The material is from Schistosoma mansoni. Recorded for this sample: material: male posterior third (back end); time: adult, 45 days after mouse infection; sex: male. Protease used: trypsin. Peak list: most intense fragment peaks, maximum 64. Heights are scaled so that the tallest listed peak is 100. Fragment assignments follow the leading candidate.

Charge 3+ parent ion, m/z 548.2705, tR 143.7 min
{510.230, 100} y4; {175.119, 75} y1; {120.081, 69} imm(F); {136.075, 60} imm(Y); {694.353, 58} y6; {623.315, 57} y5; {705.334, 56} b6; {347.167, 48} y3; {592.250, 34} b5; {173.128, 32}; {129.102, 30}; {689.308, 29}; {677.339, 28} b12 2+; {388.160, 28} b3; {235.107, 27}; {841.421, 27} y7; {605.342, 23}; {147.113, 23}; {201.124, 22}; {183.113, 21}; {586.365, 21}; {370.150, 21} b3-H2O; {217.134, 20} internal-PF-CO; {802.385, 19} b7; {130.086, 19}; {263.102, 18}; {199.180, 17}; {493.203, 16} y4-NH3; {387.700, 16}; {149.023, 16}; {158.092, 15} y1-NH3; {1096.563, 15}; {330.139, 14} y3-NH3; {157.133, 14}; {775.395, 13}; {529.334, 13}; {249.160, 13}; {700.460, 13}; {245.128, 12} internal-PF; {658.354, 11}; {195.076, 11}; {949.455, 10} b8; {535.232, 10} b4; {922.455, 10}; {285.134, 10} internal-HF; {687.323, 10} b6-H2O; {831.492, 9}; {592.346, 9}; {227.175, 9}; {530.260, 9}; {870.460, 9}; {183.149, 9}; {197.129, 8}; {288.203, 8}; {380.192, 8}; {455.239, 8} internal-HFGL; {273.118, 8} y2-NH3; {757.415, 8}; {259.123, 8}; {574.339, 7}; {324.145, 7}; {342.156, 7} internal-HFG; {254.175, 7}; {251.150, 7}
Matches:
- SYHFGLPFALYGDR [0.99]
Chemical formula: C79H107N19O20; Calculated mass: 1641.7940 Da; Precursor error: -2.6 ppm; Backbone bonds with an ion: 11 of 13; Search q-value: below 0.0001; Protein: Protein kinase domain-containing protein (A0A3Q0KTA0); Residues: 318-331; Species: Schistosoma mansoni; Neutral mass: 1641.790 Da; Residues whose order the peaks leave open: S1-H3